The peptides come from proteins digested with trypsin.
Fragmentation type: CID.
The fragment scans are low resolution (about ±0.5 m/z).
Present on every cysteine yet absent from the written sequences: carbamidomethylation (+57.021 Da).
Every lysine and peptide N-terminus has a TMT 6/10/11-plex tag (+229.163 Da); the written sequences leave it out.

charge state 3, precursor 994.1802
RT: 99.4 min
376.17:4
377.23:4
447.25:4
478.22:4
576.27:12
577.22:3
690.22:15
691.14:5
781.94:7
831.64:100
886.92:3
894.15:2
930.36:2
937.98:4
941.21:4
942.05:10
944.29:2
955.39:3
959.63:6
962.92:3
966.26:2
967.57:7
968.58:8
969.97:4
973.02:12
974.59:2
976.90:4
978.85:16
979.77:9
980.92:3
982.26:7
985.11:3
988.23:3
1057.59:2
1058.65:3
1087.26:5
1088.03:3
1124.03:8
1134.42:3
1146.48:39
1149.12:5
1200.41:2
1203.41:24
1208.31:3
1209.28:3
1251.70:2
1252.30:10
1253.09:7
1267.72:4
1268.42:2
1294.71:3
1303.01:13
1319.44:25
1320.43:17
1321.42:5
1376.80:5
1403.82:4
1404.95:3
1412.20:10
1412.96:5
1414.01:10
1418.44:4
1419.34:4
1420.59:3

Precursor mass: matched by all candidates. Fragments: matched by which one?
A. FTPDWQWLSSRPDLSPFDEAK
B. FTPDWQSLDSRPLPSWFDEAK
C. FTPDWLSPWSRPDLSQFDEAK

B (FTPDWQSLDSRPLPSWFDEAK).

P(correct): 99%
Assignments: y1 376.17, y2 447.25, b2 478.22, y3 576.27, y3 13C 577.22, b4 690.22, b11^2 781.94, y12^2 831.64, b13^2 886.92, b15^2 978.85, y17^2 1146.48, y18^2 or b18^2 1203.41, y19^2 1252.30, b20^2 or y20^2 1303.01, b9 1319.44, b9 13C 1320.43